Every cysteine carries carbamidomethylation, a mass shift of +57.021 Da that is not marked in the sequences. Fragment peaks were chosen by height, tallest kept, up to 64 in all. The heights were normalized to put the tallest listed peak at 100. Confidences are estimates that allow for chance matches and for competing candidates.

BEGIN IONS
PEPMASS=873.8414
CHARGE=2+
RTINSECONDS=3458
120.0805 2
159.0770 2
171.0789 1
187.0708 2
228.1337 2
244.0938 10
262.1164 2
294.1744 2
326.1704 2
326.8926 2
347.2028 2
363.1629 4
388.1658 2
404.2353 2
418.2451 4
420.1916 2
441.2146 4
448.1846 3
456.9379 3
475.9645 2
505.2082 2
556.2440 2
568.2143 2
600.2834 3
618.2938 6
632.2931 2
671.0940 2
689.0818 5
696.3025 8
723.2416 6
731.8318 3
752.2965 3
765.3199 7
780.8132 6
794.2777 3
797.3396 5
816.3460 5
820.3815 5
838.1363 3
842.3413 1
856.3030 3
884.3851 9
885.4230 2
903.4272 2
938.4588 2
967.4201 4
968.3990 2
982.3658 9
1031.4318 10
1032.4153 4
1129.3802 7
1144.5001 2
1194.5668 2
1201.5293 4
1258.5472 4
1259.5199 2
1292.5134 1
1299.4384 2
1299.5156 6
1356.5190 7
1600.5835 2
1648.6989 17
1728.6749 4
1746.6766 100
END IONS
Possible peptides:
1. DAGFGGLM[Oxidation]STAS[Phospho]DM[Oxidation]FK (very high)
PTMs: oxidation on M8, phosphorylation on S12 and oxidation on M14 | Calculated monoisotopic mass: 1745.6678 Da | Precursor error: +0.3 ppm | Intensity explained: 71% | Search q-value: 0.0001 | Measured neutral mass: 1745.668 Da
Marked peaks:
| m/z | ion |
|---|---|
| 120.08 | imm F |
| 159.08 | a2+ |
| 187.07 | b2+ |
| 228.13 | GGL internal |
| 244.09 | b3+ |
| 262.12 | GFG internal |
| 420.19 | a5+ |
| 441.21 | y3+ |
| 448.18 | b5+ |
| 505.21 | b6+ |
| 556.24 | y4+ |
| 600.28 | b7-H2O+ |
| 618.29 | b7+ |
| 696.30 | y6-H3PO4+ |
| 723.24 | y5+ |
| 731.83 | y14-H3PO4++ |
| 752.30 | y13++ |
| 765.32 | b8+ |
| 780.81 | y14++ |
| 794.28 | y6+ |
| 797.34 | y7-H3PO4+ |
| 884.39 | y8-H3PO4+ |
| 982.37 | y8+ |
| 1031.43 | y9-H3PO4+ |
| 1129.38 | y9+ |
| 1144.50 | y10-H3PO4+ |
| 1201.53 | y11-H3PO4+ |
| 1258.55 | y12-H3PO4+ |
| 1299.52 | y11+ |
| 1356.52 | y12+ |
| 1600.58 | b15+ |
| 1746.68 | prec+ |

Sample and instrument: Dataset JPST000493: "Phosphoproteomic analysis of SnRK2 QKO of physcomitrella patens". Conditions of this sample: organism: Physcomitrella patens. Proteolytic enzyme: trypsin. Instrument used: TripleTOF 5600.